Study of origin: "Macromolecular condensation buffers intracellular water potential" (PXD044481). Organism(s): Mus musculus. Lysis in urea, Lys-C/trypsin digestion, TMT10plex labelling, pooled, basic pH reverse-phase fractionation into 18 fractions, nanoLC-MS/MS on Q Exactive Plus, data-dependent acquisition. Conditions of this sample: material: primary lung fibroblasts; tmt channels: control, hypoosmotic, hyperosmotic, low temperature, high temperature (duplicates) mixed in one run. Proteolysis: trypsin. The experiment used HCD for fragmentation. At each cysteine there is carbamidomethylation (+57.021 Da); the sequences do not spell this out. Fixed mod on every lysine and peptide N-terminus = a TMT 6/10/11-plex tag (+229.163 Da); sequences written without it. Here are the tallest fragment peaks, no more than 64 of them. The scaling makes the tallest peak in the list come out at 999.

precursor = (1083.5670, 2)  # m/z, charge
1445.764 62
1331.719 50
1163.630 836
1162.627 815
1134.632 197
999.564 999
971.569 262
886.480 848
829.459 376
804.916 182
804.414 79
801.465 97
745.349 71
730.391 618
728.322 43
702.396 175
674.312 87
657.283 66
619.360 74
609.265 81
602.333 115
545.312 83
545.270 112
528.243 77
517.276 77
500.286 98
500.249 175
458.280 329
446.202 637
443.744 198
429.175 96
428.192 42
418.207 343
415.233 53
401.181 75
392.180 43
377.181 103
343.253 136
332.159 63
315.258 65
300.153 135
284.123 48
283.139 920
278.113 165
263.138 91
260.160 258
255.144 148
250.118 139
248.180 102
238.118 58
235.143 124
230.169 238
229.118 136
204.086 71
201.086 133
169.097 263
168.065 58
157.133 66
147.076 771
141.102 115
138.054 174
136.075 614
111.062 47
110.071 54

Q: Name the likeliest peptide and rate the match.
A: LDSGQVGLYPANYVEAIQ
Probability correct: 0.99
Lower-ranked matches: -

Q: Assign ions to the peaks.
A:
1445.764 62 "unassigned"
1331.719 50 "unassigned"
1163.630 836 "b9+i"
1162.627 815 "b9"
1134.632 197 "a9"
999.564 999 "b8"
971.569 262 "a8"
886.480 848 "b7"
829.459 376 "b6"
804.916 182 "unassigned"
804.414 79 "unassigned"
801.465 97 "a6"
745.349 71 "unassigned"
730.391 618 "b5"
728.322 43 "unassigned"
702.396 175 "a5"
674.312 87 "internal PANYVE"
657.283 66 "unassigned"
619.360 74 "unassigned"
609.265 81 "unassigned"
602.333 115 "b4"
545.312 83 "b3"
545.270 112 "internal PANYV"
528.243 77 "unassigned"
517.276 77 "unassigned"
500.286 98 "unassigned"
500.249 175 "unassigned"
458.280 329 "b2"
446.202 637 "internal YPAN"
443.744 198 "unassigned"
429.175 96 "unassigned"
428.192 42 "unassigned"
418.207 343 "unassigned"
415.233 53 "unassigned"
401.181 75 "unassigned"
392.180 43 "internal YVE"
377.181 103 "internal NYV"
343.253 136 "b1"
332.159 63 "internal YPA"
315.258 65 "a1"
300.153 135 "internal VEA"
284.123 48 "unassigned"
283.139 920 "internal PAN"
278.113 165 "internal NY"
263.138 91 "internal YV"
260.160 258 "y2"
255.144 148 "unassigned"
250.118 139 "internal NY-CO"
248.180 102 "unassigned"
238.118 58 "unassigned"
235.143 124 "internal YV-CO"
230.169 238 "intact tag"
229.118 136 "internal VE"
204.086 71 "unassigned"
201.086 133 "internal EA"
169.097 263 "internal PA"
168.065 58 "unassigned"
157.133 66 "unassigned"
147.076 771 "y1"
141.102 115 "internal PA-CO"
138.054 174 "unassigned"
136.075 614 "imm(Y)"
111.062 47 "unassigned"
110.071 54 "unassigned"

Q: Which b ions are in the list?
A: b1, b2, b3, b4, b5, b6, b7, b8 and b9.

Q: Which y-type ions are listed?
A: y1 and y2.

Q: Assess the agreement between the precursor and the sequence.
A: Against the calculated m/z of 1083.5676, the error is -0.6 ppm.

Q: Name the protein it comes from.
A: Protein kinase C and casein kinase substrate in neurons protein 2 (Pacsin2, Q9WVE8), residues 469 to 486.